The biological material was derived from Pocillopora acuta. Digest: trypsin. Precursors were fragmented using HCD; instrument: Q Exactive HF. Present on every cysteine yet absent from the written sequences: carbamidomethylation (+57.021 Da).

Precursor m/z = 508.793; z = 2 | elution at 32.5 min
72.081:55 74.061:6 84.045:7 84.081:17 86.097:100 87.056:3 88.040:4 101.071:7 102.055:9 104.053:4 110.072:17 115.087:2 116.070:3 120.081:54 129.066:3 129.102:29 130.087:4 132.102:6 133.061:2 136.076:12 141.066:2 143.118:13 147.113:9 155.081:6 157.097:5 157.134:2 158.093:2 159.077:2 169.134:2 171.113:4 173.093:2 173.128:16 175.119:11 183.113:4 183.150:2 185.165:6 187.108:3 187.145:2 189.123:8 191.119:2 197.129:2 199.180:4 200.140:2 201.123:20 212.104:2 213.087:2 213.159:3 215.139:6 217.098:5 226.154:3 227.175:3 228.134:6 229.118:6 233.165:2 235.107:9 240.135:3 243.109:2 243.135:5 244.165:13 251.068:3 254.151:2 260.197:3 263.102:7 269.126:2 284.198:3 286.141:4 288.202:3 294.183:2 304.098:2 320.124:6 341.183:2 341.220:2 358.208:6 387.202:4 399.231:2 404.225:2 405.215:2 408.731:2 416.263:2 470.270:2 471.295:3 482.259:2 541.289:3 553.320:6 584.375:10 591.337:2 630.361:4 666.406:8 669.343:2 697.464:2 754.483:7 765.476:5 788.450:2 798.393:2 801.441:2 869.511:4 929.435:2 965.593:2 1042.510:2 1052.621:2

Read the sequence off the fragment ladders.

The 2+ precursor at m/z 508.793 corresponds to a neutral mass of 1015.571 Da.

y series, reading in from the C-terminus, initial value water plus a proton (19.018):
y1 147.113: +128.095 = K
y2 244.165: +97.052 = P
y3 358.208: +114.043 = N
y4 471.295: +113.087 = L/I
y5 584.375: +113.080 = L/I
y6 697.464: +113.089 = L/I
y7 754.483: +57.019 = G
y8 869.511: +115.028 = D
Subtract the last y ion from the whole peptide (MH+): 147.07 = F

With a proton (1.007) as the starting point, the b ladder from the N-terminus reads:
b2 263.102: +262.095 = a gap (could be D + F, or M + M, in either order)
b3 320.124: +57.022 = G

FDGILLNPK matches; calculated mass 1015.570 Da. The steps do not tell L from I, so the letters chosen there are not shown by the ladders.

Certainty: 99%
Assignments: imm. L/I (86.097) | imm. F (120.081) | y1-H2O (129.102) | imm. K-NH3 (84.081) | y2 (244.165) | y5 (584.375) | y1 (147.113) | a2 (235.107) | b2 (263.102) | y7 (754.483) | y3 (358.208) | b3 (320.124) | y1-NH3 (130.087) | imm. D (88.040) | y8 (869.511) | int DGI (286.141) | y4 (471.295) | imm. N (87.056) | y2-H2O (226.154) | int GIL (284.198) | y3-NH3 (341.183) | y6 (697.464)
Further peaks fit a co-eluting peptide: AGVIESSLVLHQLR (3+, m/z 507.96): b2 (129.066) | y1 (175.119) | b3 (228.134) | y2 (288.202) | b4 (341.220) | y3 (416.263) | y4 (553.320) | y5 (666.406) | y6 (765.476) | y8 (965.593) | y9 (1052.621)